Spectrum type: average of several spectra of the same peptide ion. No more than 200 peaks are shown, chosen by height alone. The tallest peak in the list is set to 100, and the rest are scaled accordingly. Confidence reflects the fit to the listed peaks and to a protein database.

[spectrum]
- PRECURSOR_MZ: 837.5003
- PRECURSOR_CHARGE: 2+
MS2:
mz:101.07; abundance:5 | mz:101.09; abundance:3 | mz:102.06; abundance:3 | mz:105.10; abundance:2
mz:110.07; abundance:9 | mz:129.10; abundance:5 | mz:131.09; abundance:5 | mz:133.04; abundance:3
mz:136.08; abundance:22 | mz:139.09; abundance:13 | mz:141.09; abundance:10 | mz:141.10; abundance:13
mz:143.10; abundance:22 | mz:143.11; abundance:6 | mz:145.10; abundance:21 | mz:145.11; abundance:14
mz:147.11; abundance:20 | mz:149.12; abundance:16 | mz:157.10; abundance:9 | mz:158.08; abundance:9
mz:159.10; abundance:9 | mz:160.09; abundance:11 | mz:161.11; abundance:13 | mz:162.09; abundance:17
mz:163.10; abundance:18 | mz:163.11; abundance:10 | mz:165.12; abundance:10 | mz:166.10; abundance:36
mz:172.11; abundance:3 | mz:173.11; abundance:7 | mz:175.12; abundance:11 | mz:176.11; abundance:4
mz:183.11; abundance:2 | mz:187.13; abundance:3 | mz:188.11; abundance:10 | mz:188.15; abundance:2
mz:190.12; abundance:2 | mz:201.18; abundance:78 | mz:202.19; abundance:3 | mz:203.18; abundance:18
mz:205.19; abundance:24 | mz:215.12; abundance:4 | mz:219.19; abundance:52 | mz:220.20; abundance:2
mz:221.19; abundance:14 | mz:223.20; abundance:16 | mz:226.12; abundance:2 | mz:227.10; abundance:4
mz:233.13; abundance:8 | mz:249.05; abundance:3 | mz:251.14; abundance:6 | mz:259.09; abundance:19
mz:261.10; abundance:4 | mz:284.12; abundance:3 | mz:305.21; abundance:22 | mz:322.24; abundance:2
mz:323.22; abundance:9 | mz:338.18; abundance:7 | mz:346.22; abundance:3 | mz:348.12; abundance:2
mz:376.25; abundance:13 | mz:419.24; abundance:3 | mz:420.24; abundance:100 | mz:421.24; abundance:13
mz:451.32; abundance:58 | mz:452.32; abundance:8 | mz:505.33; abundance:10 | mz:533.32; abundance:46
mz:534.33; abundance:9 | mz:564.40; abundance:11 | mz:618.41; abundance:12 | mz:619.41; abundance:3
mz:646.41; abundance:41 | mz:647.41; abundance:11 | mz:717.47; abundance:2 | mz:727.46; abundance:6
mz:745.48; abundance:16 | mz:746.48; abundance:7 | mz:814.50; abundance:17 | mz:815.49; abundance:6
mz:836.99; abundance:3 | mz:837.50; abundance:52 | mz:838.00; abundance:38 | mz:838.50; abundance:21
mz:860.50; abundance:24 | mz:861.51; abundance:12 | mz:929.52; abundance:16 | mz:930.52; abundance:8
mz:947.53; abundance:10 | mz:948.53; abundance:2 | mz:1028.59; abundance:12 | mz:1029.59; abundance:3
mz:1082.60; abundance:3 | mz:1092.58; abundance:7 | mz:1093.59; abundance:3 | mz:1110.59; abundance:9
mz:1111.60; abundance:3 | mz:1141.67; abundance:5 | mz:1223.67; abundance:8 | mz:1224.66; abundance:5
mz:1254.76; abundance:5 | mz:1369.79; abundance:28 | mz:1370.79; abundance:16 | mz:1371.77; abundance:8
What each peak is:
- y1, 451.32
- y2, 564.40
- y3, 727.46
- y4, 814.50
- y5, 929.52
- y6, 1028.59
- y7, 1141.67
- y8, 1254.76
- b1, 420.24
- b2, 533.32
- b3, 646.41
- b4, 745.48
- b5, 860.50
- b6, 947.53
- b7, 1110.59
- b7-H2O, 1092.58
- a2, 505.33
- a3, 618.41
- a7, 1082.60
- p^2+, 837.50
- imm Y, 136.08
- whole tag, 305.21
- b1 isotope, 421.24
- y1 isotope, 452.32
- b2 isotope, 534.33
- a3 isotope, 619.41
- b3 isotope, 647.41
- b4 isotope, 746.48
- y4 isotope, 815.49
- p^2+ isotope, 838.00
- p^2+ 2nd isotope, 838.50
- b5 isotope, 861.51
- y5 isotope, 930.52
- b6 isotope, 948.53
- y6 isotope, 1029.59
- b7-H2O isotope, 1093.59
- b7 isotope, 1111.60
Interpretation: (itraq8)-DLIVDSYIK(itraq8)
Estimated probability: 0.99
Next best: nothing close
Mods: an iTRAQ 8-plex tag on the N-terminus and an iTRAQ 8-plex tag on K9 | Chemical formula: C63[13C]14H128N16[15N]2O22 | Source protein: Modulator of FtsH protease HflC (hflC, P0ABC3) | Order taken from the database: none

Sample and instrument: The sample is from Escherichia coli. Fragmentation was done with HCD.